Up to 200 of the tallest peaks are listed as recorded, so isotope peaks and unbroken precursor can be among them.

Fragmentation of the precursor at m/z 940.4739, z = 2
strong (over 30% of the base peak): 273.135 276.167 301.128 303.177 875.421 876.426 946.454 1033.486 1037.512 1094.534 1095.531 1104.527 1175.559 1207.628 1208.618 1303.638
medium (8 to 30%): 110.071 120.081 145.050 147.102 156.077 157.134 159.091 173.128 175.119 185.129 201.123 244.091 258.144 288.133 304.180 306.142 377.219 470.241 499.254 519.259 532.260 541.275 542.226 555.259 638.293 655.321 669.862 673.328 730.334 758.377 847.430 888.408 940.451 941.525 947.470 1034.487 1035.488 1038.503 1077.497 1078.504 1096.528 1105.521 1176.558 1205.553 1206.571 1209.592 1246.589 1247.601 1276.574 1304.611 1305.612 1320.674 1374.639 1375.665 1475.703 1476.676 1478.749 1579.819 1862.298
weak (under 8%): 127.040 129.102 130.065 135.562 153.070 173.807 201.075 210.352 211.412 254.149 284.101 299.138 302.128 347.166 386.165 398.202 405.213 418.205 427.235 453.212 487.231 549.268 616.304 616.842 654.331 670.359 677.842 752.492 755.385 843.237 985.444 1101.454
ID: NWTGTIIGPANTVHDQR
Posterior probability: 99%
PTMs: none | Elemental formula: C81H126N26O26 | Precursor error: -0.2 ppm | Bonds covered: 10 of 16 | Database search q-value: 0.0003 | Organism: Chlamydomonas reinhardtii
Peak assignments:
* 110.071 = immonium H
* 159.091 = immonium W
* 175.119 = y1
* 273.135 = a2
* 284.101 = b2-NH3
* 301.128 = b2
* 303.177 = y2
* 304.180 = y2 isotope
* 418.205 = y3
* 453.212 = internal TVHD
* 519.259 = y9++
* 555.259 = y4
* 654.331 = y5
* 655.321 = b6-H2O
* 673.328 = b6
* 755.385 = y6
* 1037.512 = y9
* 1077.497 = y10-NH3
* 1078.504 = y10-NH3 isotope
* 1094.534 = y10
* 1095.531 = y10 isotope
* 1096.528 = y10 2nd isotope
* 1207.628 = y11
* 1209.592 = b12-NH3
* 1579.819 = y15

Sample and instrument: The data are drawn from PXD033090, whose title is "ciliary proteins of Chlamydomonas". Sample organism: Chlamydomonas reinhardtii. Sample details: strain: 21gr (CC-1690, mt+); genotype: wild type; material: cilia. The peptides come from proteins digested with trypsin. Instrument and fragmentation method: Q Exactive HF, HCD.